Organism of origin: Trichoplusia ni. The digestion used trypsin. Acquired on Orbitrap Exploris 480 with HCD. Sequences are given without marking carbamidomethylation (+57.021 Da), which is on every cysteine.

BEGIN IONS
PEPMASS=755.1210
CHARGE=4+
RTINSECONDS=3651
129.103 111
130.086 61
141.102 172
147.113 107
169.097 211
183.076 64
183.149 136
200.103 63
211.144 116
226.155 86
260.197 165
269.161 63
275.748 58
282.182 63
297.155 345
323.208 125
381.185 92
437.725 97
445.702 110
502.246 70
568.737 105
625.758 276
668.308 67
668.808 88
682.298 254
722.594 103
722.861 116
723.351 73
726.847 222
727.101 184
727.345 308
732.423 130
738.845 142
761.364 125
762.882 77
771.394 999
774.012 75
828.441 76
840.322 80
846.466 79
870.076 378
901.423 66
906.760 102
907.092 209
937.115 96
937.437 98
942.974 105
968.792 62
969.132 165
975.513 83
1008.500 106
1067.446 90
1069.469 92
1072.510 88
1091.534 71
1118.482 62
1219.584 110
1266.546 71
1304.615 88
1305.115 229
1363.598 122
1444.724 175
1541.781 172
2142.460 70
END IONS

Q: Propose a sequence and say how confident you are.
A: IPAQPTEHEMDNLPPKEDENGTTNVLK 0.99

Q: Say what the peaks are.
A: y1 147.113 | y2 260.197 | y7 732.423 | y8 846.466 | y9 975.513 | y11 1219.584 | y13 1444.724 | y13++ 722.861 | y14 1541.781 | y14++ 771.394 | y19++ 1072.510 | y23++ 1304.615 | y23+++ 870.076 | y26+++ 968.792 | y26++++ 726.847 | b2 211.144 | b3 282.182 | b8++ 437.725 | b9++ 502.246 | b12 1363.598 | b12++ 682.298 | b13++ 738.845 | y1-H2O 129.103 | y1-NH3 130.086 | y14-NH3++ 762.882 | a2 183.149 | int PA-CO 141.102 | int PA 169.097 | int AQ 200.103 | int PK 226.155 | int PAQ 297.155 | int PPK 323.208 | y26++++ isotope 727.101 | y26+++ isotope 969.132 | y23++ isotope 1305.115